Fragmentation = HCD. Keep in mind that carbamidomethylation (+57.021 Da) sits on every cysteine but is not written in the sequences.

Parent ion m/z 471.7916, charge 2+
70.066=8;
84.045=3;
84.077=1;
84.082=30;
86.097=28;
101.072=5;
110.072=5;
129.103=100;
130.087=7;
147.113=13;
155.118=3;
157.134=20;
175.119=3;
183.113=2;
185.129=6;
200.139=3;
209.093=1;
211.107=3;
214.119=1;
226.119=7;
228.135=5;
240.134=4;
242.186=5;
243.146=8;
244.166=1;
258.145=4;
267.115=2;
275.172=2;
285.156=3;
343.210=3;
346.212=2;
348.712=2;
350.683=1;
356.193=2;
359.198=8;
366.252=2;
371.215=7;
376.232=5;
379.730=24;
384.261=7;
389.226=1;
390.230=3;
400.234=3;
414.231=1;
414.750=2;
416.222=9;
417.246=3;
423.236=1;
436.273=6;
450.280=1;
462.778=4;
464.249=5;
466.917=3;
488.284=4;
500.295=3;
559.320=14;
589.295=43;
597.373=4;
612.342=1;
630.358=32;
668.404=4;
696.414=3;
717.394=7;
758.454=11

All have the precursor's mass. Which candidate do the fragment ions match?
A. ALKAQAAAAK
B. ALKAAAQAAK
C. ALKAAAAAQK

Selected: C, ALKAAAAAQK.

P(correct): 99%
Fragment matches: 129.103 y1-H2O, 630.358 y7, 84.082 imm K-NH3, 86.097 imm L/I, 379.730 y8++, 157.134 a2, 559.320 y6, 147.113 y1, 758.454 y8, 130.087 y1-NH3, 384.261 b4, 371.215 y8-NH3++, 436.273 y9++, 185.129 b2, 101.072 imm Q, 242.186 LK internal, 258.145 y2-NH3, 488.284 y5, 668.404 b8, 597.373 b7, 84.045 imm Q-NH3, 417.246 y4, 200.139 KA internal, 285.156 AAAA internal, 346.212 y3, 275.172 y2, 366.252 b4-H2O, 214.119 AAA internal